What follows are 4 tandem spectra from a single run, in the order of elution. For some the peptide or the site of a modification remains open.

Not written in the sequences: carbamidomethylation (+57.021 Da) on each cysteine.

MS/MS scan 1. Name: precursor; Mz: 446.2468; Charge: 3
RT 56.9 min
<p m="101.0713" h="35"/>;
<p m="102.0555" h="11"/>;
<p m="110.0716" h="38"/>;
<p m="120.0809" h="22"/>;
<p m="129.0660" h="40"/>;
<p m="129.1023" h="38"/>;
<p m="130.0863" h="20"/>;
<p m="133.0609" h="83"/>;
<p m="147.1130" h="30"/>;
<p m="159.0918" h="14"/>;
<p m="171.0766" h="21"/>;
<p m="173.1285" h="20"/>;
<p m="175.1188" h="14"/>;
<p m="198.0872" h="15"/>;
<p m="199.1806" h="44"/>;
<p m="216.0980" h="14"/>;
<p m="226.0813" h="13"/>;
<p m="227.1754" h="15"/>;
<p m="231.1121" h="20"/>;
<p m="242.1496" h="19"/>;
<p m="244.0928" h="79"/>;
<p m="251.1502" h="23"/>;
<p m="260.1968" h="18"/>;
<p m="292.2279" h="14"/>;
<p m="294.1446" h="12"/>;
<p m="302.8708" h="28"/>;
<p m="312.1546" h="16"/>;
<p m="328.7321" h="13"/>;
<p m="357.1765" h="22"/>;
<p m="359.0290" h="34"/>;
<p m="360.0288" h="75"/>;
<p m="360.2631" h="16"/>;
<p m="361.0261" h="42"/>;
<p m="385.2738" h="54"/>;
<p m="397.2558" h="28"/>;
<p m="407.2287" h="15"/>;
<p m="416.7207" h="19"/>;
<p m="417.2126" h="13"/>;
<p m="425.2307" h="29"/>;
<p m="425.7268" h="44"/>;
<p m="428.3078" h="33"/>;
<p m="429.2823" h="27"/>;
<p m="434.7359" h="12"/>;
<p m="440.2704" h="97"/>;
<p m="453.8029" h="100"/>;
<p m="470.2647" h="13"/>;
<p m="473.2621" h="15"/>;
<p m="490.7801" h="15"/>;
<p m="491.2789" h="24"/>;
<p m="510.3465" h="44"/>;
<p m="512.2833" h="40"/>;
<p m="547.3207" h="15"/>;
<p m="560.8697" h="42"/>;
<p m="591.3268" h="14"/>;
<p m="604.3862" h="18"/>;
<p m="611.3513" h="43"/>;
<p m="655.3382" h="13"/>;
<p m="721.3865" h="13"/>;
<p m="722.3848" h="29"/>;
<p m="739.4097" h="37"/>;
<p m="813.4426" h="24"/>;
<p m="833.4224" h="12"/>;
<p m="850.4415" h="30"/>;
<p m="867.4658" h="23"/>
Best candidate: N[+0.9840]QLLQQVDHLK (prob. 50%); or NQ[+0.9840]LLQQVDHLK (prob. 45%)
The doubt is over which residue is modified.
Fragment matches for the first candidate:
<p m="101.0713" h="35"/> = imm Q;
<p m="102.0555" h="11"/> = n/a;
<p m="110.0716" h="38"/> = imm H;
<p m="120.0809" h="22"/> = n/a;
<p m="129.0660" h="40"/> = n/a;
<p m="129.1023" h="38"/> = y1-H2O+;
<p m="130.0863" h="20"/> = y1-NH3+;
<p m="133.0609" h="83"/> = n/a;
<p m="147.1130" h="30"/> = y1+;
<p m="159.0918" h="14"/> = n/a;
<p m="171.0766" h="21"/> = n/a;
<p m="173.1285" h="20"/> = n/a;
<p m="175.1188" h="14"/> = n/a;
<p m="198.0872" h="15"/> = n/a;
<p m="199.1806" h="44"/> = n/a;
<p m="216.0980" h="14"/> = a2+;
<p m="226.0813" h="13"/> = b2-H2O+;
<p m="227.1754" h="15"/> = n/a;
<p m="231.1121" h="20"/> = n/a;
<p m="242.1496" h="19"/> = n/a;
<p m="244.0928" h="79"/> = b2+;
<p m="251.1502" h="23"/> = n/a;
<p m="260.1968" h="18"/> = y2+;
<p m="292.2279" h="14"/> = n/a;
<p m="294.1446" h="12"/> = n/a;
<p m="302.8708" h="28"/> = n/a;
<p m="312.1546" h="16"/> = n/a;
<p m="328.7321" h="13"/> = n/a;
<p m="357.1765" h="22"/> = b3+;
<p m="359.0290" h="34"/> = n/a;
<p m="360.0288" h="75"/> = n/a;
<p m="360.2631" h="16"/> = n/a;
<p m="361.0261" h="42"/> = n/a;
<p m="385.2738" h="54"/> = n/a;
<p m="397.2558" h="28"/> = y3+;
<p m="407.2287" h="15"/> = n/a;
<p m="416.7207" h="19"/> = n/a;
<p m="417.2126" h="13"/> = n/a;
<p m="425.2307" h="29"/> = y7-H2O++;
<p m="425.7268" h="44"/> = y7-NH3++;
<p m="428.3078" h="33"/> = n/a;
<p m="429.2823" h="27"/> = n/a;
<p m="434.7359" h="12"/> = n/a;
<p m="440.2704" h="97"/> = n/a;
<p m="453.8029" h="100"/> = n/a;
<p m="470.2647" h="13"/> = b4+;
<p m="473.2621" h="15"/> = n/a;
<p m="490.7801" h="15"/> = y8++;
<p m="491.2789" h="24"/> = n/a;
<p m="510.3465" h="44"/> = n/a;
<p m="512.2833" h="40"/> = y4+;
<p m="547.3207" h="15"/> = y9++;
<p m="560.8697" h="42"/> = n/a;
<p m="591.3268" h="14"/> = n/a;
<p m="604.3862" h="18"/> = n/a;
<p m="611.3513" h="43"/> = y5+;
<p m="655.3382" h="13"/> = n/a;
<p m="721.3865" h="13"/> = n/a;
<p m="722.3848" h="29"/> = y6-NH3+;
<p m="739.4097" h="37"/> = y6+;
<p m="813.4426" h="24"/> = n/a;
<p m="833.4224" h="12"/> = n/a;
<p m="850.4415" h="30"/> = y7-NH3+;
<p m="867.4658" h="23"/> = y7+

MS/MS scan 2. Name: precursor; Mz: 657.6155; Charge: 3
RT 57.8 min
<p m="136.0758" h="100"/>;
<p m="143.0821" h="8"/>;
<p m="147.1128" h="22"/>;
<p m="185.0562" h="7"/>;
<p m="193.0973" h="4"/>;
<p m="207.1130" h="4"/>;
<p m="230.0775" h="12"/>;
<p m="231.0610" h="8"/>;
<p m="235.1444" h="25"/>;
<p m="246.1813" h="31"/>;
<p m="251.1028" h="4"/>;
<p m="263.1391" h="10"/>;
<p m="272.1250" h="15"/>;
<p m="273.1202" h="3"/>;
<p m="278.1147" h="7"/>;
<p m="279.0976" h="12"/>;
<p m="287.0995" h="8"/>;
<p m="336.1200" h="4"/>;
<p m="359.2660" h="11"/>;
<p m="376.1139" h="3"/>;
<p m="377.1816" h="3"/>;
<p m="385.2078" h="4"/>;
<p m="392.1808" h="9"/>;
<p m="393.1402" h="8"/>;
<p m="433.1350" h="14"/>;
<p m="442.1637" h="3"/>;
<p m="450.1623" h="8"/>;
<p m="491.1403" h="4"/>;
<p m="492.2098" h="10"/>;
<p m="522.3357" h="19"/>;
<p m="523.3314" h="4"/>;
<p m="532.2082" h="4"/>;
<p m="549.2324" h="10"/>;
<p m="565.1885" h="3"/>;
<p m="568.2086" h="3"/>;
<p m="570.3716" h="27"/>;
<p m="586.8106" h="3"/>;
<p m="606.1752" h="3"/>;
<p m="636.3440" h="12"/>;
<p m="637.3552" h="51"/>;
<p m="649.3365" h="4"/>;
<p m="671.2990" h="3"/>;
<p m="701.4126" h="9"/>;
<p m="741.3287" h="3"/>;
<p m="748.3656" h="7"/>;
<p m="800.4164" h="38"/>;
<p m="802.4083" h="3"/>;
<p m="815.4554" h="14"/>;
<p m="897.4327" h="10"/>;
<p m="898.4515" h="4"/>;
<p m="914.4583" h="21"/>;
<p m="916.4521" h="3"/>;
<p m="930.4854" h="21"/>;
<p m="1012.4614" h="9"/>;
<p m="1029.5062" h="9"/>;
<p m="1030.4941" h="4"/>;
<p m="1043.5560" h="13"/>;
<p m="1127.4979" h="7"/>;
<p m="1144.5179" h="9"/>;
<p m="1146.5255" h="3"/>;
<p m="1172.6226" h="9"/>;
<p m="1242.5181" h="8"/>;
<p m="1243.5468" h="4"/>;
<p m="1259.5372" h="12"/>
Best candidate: VYNDGYDDDNYDYIVK (prob. 99%)
Fragment matches:
<p m="136.0758" h="100"/> = imm Y;
<p m="143.0821" h="8"/> = n/a;
<p m="147.1128" h="22"/> = y1+;
<p m="185.0562" h="7"/> = n/a;
<p m="193.0973" h="4"/> = n/a;
<p m="207.1130" h="4"/> = n/a;
<p m="230.0775" h="12"/> = int(ND);
<p m="231.0610" h="8"/> = int(DD);
<p m="235.1444" h="25"/> = a2+;
<p m="246.1813" h="31"/> = y2+;
<p m="251.1028" h="4"/> = int(YD-CO);
<p m="263.1391" h="10"/> = b2+;
<p m="272.1250" h="15"/> = n/a;
<p m="273.1202" h="3"/> = n/a;
<p m="278.1147" h="7"/> = int(YN);
<p m="279.0976" h="12"/> = int(YD);
<p m="287.0995" h="8"/> = int(NDG);
<p m="336.1200" h="4"/> = int(DGY);
<p m="359.2660" h="11"/> = y3+;
<p m="376.1139" h="3"/> = n/a;
<p m="377.1816" h="3"/> = b3+;
<p m="385.2078" h="4"/> = n/a;
<p m="392.1808" h="9"/> = int(DYI);
<p m="393.1402" h="8"/> = int(YND);
<p m="433.1350" h="14"/> = n/a;
<p m="442.1637" h="3"/> = int(YDY);
<p m="450.1623" h="8"/> = int(YNDG);
<p m="491.1403" h="4"/> = n/a;
<p m="492.2098" h="10"/> = b4+;
<p m="522.3357" h="19"/> = n/a;
<p m="523.3314" h="4"/> = n/a;
<p m="532.2082" h="4"/> = b5-NH3+;
<p m="549.2324" h="10"/> = b5+;
<p m="565.1885" h="3"/> = n/a;
<p m="568.2086" h="3"/> = n/a;
<p m="570.3716" h="27"/> = n/a;
<p m="586.8106" h="3"/> = n/a;
<p m="606.1752" h="3"/> = n/a;
<p m="636.3440" h="12"/> = n/a;
<p m="637.3552" h="51"/> = y5+;
<p m="649.3365" h="4"/> = n/a;
<p m="671.2990" h="3"/> = n/a;
<p m="701.4126" h="9"/> = n/a;
<p m="741.3287" h="3"/> = n/a;
<p m="748.3656" h="7"/> = n/a;
<p m="800.4164" h="38"/> = y6+;
<p m="802.4083" h="3"/> = n/a;
<p m="815.4554" h="14"/> = n/a;
<p m="897.4327" h="10"/> = y7-NH3+;
<p m="898.4515" h="4"/> = n/a;
<p m="914.4583" h="21"/> = y7+;
<p m="916.4521" h="3"/> = n/a;
<p m="930.4854" h="21"/> = n/a;
<p m="1012.4614" h="9"/> = y8-NH3+;
<p m="1029.5062" h="9"/> = n/a;
<p m="1030.4941" h="4"/> = n/a;
<p m="1043.5560" h="13"/> = n/a;
<p m="1127.4979" h="7"/> = y9-NH3+;
<p m="1144.5179" h="9"/> = y9+;
<p m="1146.5255" h="3"/> = n/a;
<p m="1172.6226" h="9"/> = n/a;
<p m="1242.5181" h="8"/> = y10-NH3+;
<p m="1243.5468" h="4"/> = n/a;
<p m="1259.5372" h="12"/> = y10+

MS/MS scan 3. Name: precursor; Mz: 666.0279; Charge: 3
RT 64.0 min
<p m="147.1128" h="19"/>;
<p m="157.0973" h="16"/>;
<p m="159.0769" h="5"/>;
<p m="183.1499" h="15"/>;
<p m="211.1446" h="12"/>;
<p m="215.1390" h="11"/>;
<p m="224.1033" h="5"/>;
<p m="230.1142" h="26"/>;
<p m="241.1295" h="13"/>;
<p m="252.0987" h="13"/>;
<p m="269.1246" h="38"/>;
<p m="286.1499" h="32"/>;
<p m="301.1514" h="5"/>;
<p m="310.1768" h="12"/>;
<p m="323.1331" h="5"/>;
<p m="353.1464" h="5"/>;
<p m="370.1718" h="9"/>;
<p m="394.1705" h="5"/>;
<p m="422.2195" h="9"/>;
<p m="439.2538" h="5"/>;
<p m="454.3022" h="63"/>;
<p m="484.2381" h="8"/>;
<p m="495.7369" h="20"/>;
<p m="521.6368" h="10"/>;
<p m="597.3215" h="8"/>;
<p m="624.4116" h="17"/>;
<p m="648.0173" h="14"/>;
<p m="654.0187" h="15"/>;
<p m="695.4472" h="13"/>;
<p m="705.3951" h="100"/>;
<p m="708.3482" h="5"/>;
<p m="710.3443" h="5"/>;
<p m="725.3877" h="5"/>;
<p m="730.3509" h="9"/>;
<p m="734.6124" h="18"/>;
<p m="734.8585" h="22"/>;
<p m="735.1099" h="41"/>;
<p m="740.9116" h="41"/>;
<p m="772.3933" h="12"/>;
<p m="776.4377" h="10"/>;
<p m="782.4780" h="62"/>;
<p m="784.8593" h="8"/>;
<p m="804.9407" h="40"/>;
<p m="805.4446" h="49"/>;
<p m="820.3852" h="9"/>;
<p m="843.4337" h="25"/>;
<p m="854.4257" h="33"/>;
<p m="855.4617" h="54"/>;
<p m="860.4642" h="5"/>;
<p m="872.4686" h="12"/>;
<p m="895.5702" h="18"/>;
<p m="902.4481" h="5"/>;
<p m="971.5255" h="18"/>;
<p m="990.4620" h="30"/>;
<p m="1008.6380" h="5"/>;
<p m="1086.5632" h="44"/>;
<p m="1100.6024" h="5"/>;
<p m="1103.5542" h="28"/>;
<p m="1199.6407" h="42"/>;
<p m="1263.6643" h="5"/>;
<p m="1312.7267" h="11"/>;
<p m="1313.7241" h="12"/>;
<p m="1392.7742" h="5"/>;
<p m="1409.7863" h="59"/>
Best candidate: [+43.0058]-NKTGAAPIIDVVRSGYYK at M+1 (prob. 90%)
Fragment matches:
<p m="147.1128" h="19"/> = y1+;
<p m="157.0973" h="16"/> = n/a;
<p m="159.0769" h="5"/> = int(TG);
<p m="183.1499" h="15"/> = int(PI-CO);
<p m="211.1446" h="12"/> = int(PI);
<p m="215.1390" h="11"/> = n/a;
<p m="224.1033" h="5"/> = n/a;
<p m="230.1142" h="26"/> = int(TGA);
<p m="241.1295" h="13"/> = n/a;
<p m="252.0987" h="13"/> = n/a;
<p m="269.1246" h="38"/> = b2-NH3+;
<p m="286.1499" h="32"/> = b2+;
<p m="301.1514" h="5"/> = int(TGAA);
<p m="310.1768" h="12"/> = y2+;
<p m="323.1331" h="5"/> = n/a;
<p m="353.1464" h="5"/> = n/a;
<p m="370.1718" h="9"/> = b3-NH3+;
<p m="394.1705" h="5"/> = n/a;
<p m="422.2195" h="9"/> = n/a;
<p m="439.2538" h="5"/> = int(PIID);
<p m="454.3022" h="63"/> = n/a;
<p m="484.2381" h="8"/> = n/a;
<p m="495.7369" h="20"/> = n/a;
<p m="521.6368" h="10"/> = n/a;
<p m="597.3215" h="8"/> = n/a;
<p m="624.4116" h="17"/> = n/a;
<p m="648.0173" h="14"/> = n/a;
<p m="654.0187" h="15"/> = n/a;
<p m="695.4472" h="13"/> = n/a;
<p m="705.3951" h="100"/> = y12++;
<p m="708.3482" h="5"/> = n/a;
<p m="710.3443" h="5"/> = n/a;
<p m="725.3877" h="5"/> = n/a;
<p m="730.3509" h="9"/> = n/a;
<p m="734.6124" h="18"/> = n/a;
<p m="734.8585" h="22"/> = n/a;
<p m="735.1099" h="41"/> = n/a;
<p m="740.9116" h="41"/> = y13++;
<p m="772.3933" h="12"/> = n/a;
<p m="776.4377" h="10"/> = y14++;
<p m="782.4780" h="62"/> = n/a;
<p m="784.8593" h="8"/> = n/a;
<p m="804.9407" h="40"/> = y15++;
<p m="805.4446" h="49"/> = y15++ iso1;
<p m="820.3852" h="9"/> = n/a;
<p m="843.4337" h="25"/> = n/a;
<p m="854.4257" h="33"/> = n/a;
<p m="855.4617" h="54"/> = y16++;
<p m="860.4642" h="5"/> = n/a;
<p m="872.4686" h="12"/> = y7+;
<p m="895.5702" h="18"/> = n/a;
<p m="902.4481" h="5"/> = n/a;
<p m="971.5255" h="18"/> = y8+;
<p m="990.4620" h="30"/> = n/a;
<p m="1008.6380" h="5"/> = n/a;
<p m="1086.5632" h="44"/> = y9+;
<p m="1100.6024" h="5"/> = n/a;
<p m="1103.5542" h="28"/> = n/a;
<p m="1199.6407" h="42"/> = y10+;
<p m="1263.6643" h="5"/> = n/a;
<p m="1312.7267" h="11"/> = y11+;
<p m="1313.7241" h="12"/> = y11+ iso1;
<p m="1392.7742" h="5"/> = y12-NH3+;
<p m="1409.7863" h="59"/> = y12+

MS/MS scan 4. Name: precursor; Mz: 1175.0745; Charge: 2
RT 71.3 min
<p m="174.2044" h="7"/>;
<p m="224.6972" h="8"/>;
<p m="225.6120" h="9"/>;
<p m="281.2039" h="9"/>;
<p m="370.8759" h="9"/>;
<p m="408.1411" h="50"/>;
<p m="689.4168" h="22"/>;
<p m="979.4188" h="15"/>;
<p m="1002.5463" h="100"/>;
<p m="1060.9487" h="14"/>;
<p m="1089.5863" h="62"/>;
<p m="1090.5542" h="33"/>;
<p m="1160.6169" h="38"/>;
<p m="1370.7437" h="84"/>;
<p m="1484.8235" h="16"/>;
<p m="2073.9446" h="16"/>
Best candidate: DYEIESQNPLASPTN[+0.9840]TLLGSAK (prob. 90%)
Fragment matches:
<p m="174.2044" h="7"/> = n/a;
<p m="224.6972" h="8"/> = n/a;
<p m="225.6120" h="9"/> = n/a;
<p m="281.2039" h="9"/> = n/a;
<p m="370.8759" h="9"/> = n/a;
<p m="408.1411" h="50"/> = b3+;
<p m="689.4168" h="22"/> = y7+;
<p m="979.4188" h="15"/> = b8+;
<p m="1002.5463" h="100"/> = y10+;
<p m="1060.9487" h="14"/> = n/a;
<p m="1089.5863" h="62"/> = y11+;
<p m="1090.5542" h="33"/> = n/a;
<p m="1160.6169" h="38"/> = y12+;
<p m="1370.7437" h="84"/> = y14+;
<p m="1484.8235" h="16"/> = y15+;
<p m="2073.9446" h="16"/> = n/a

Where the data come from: The sample was prepared from Homo sapiens. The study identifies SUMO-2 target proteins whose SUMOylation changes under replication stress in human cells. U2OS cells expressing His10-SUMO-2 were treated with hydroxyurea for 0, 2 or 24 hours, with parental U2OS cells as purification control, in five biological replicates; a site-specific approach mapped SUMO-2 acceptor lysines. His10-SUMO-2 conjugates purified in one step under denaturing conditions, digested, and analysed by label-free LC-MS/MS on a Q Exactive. Recorded for this sample: strain: U2OS; extract: His10-SUMO-2 conjugate purification (denaturing). The proteins were cleaved with trypsin. Fragmentation | HCD.